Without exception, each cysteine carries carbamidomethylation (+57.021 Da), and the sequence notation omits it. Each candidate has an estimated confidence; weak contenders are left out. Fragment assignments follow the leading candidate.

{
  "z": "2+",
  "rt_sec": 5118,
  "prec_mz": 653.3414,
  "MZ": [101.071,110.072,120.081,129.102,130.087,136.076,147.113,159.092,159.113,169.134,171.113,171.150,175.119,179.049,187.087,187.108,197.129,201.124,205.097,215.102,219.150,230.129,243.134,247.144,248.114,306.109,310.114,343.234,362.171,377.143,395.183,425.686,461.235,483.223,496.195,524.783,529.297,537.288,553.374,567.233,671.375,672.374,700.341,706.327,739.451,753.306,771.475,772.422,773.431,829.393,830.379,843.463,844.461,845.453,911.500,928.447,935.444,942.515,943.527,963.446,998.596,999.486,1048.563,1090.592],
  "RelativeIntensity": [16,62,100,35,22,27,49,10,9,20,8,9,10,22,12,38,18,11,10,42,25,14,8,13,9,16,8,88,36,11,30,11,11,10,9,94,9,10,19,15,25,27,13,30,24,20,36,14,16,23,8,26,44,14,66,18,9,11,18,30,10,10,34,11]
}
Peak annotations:
mz,ion
110.072,imm H
129.102,y1-H2O
130.087,y1-NH3
147.113,y1
159.092,imm W
230.129,a2
310.114,int(HGD)
343.234,y3
395.183,b3
425.686,b7++
496.195,int(WHGD)
524.783,y9++
553.374,y5
567.233,b5
739.451,y6
753.306,b6
911.500,y8
963.446,b8
1048.563,y9
What it could be:
- AWHGDWPLPVK [0.99]
Mods: none
Molecular formula: C64H88N16O14
Theoretical neutral mass: 1304.6666 Da
Mass error: +1.3 ppm
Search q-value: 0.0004
Protein: Alcohol dehydrogenase 1 (ADH1, P00330)
Organism: Saccharomyces cerevisiae
Observed mass: 1304.668 Da
Termini: one end was not made by the enzyme
Stretches of unproven order: A1-W2, G4-D5, P9-V10

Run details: Protease for the digest: trypsin. Fragmented by HCD.